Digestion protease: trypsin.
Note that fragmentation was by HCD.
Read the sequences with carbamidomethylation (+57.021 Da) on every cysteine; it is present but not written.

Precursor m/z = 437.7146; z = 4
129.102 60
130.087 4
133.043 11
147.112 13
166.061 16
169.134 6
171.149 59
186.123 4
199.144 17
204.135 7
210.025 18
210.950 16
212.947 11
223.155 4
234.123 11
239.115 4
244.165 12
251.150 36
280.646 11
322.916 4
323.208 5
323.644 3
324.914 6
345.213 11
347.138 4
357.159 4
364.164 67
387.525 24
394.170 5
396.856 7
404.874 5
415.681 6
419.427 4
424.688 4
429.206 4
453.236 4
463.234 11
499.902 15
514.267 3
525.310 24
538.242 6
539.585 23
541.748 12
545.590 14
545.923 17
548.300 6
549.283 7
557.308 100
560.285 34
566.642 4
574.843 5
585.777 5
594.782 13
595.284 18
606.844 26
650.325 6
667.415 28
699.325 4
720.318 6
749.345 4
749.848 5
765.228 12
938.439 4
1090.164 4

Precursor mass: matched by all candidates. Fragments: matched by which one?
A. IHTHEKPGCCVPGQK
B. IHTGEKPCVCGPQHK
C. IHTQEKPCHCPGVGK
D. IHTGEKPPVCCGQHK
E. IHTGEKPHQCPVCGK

The answer is E, IHTGEKPHQCPVCGK. The number of matched b and y ions is 6 for A, 6 for B, 6 for C, 7 for D and 16 for E.

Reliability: 99%
Fragment assignments: 147.112 (y1), 204.135 (y2), 364.164 (y3), 463.234 (y4), 560.285 (y5), 280.646 (y5++), 720.318 (y6), 424.688 (y7++), 541.748 (y9++), 749.345 (y13++), 499.902 (y13+++), 545.590 (y14+++), 251.150 (b2), 594.782 (b10++), 396.856 (b10+++), 429.206 (b11+++), 129.102 (y1-H2O), 130.087 (y1-NH3), 186.123 (y2-H2O), 347.138 (y3-NH3), 585.777 (b10-H2O++), 223.155 (a2), 357.159 (int. CPV), 133.043 (C(cam) immonium), 545.923 (y14+++ 13C), 595.284 (b10++ 13C), 749.848 (y13++ 13C)